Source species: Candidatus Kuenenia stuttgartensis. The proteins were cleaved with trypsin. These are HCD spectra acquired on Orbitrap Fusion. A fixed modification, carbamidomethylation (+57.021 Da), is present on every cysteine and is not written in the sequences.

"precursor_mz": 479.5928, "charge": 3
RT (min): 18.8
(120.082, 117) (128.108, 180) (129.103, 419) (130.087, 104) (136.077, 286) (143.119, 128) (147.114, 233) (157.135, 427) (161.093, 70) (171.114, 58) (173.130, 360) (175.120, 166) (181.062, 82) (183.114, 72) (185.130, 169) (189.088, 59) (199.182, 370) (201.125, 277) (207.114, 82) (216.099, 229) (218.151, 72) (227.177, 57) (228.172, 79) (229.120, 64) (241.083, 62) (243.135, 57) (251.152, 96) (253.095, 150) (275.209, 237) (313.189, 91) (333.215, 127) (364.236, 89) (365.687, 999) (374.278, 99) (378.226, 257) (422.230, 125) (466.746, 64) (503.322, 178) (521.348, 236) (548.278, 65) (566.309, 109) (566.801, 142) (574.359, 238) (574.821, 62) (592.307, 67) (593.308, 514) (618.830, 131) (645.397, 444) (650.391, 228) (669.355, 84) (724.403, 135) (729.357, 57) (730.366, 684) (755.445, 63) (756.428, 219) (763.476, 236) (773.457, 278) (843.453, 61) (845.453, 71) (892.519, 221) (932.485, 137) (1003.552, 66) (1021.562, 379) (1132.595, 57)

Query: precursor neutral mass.
The calculation (m/z − 1.00728) × 3 returns 1435.757 Da.

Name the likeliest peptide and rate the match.
VTSQEELEFVKK (confident, 99%)

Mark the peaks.
120.082 → imm F
129.103 → y1-H2O
130.087 → y1-NH3
147.114 → y1
173.130 → a2
183.114 → b2-H2O
201.125 → b2
275.209 → y2
374.278 → y3
521.348 → y4
566.309 → y9-H2O^2+
566.801 → y9-NH3^2+
618.830 → y10^2+
650.391 → y5
669.355 → y11^2+
763.476 → y6
892.519 → y7
1003.552 → y8-H2O
1021.562 → y8
1132.595 → y9-NH3

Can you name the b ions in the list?
b2.